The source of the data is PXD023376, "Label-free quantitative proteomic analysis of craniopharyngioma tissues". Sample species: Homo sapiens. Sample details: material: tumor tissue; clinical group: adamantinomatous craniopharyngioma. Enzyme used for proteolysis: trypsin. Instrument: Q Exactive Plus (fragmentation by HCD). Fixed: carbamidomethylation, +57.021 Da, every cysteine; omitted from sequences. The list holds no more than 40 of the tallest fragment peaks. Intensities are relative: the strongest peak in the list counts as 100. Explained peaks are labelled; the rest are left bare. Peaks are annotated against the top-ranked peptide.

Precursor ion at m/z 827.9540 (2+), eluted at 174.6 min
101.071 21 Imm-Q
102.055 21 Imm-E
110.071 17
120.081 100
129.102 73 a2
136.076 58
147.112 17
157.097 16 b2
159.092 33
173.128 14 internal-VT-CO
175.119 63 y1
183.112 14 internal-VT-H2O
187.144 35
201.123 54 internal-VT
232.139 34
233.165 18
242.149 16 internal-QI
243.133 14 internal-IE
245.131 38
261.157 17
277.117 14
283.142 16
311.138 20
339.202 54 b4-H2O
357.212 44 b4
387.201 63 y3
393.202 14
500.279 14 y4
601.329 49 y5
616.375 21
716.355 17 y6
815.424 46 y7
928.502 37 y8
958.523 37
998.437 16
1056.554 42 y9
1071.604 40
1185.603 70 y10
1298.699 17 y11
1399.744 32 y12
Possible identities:
1. GVVTIEQIVDTLPDR | 99%
PTMs: none
Molecular formula: C72H123N19O25
Monoisotopic mass: 1653.8938 Da
Error: -0.2 ppm
Bonds covered: 12 of 14
Protein's organism: Homo sapiens